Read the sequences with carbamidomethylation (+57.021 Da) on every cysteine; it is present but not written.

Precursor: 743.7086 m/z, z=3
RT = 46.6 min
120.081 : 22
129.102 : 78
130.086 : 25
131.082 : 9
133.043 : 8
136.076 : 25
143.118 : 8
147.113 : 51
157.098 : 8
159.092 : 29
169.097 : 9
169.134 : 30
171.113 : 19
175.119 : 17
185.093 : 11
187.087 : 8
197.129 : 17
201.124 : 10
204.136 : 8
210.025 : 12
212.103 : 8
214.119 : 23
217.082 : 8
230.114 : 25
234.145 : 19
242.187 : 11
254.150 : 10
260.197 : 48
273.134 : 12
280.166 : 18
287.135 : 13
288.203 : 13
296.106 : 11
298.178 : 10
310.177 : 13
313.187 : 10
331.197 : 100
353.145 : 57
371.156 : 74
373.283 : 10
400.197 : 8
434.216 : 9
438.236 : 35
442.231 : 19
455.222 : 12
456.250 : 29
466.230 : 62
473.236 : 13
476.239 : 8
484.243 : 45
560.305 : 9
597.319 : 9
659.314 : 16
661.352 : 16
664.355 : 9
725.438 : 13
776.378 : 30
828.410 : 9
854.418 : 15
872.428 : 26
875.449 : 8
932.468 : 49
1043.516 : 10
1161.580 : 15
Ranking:
* VNWKADGTPVTQGVDTTQPSK - 99%
Modifications: none
Elemental formula: C96H153N27O34
Mass error: -1.5 ppm
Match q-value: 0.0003
Measured neutral mass: 2228.104 Da
Peak assignments: y1-18 at 129.102 | y1-17 at 130.086 | y1 at 147.113 | y3-18^2 at 157.098 | imm(W) at 159.092 | b2 at 214.119 | y2 at 234.145 | internal TPV-18 at 280.166 | internal TQG at 287.135 | internal TPV at 298.178 | y3-18 at 313.187 | y3 at 331.197 | internal DGTP at 371.156 | b3 at 400.197 | y4-17 at 442.231 | b9-18^2 at 476.239 | y5 at 560.305 | y6 at 661.352 | y7 at 776.378 | b8-18 at 854.418 | b8 at 872.428 | y8 at 875.449 | y9 at 932.468 | y11 at 1161.580

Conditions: Peptides were generated by digestion with trypsin. The instrument in this experiment was Q Exactive.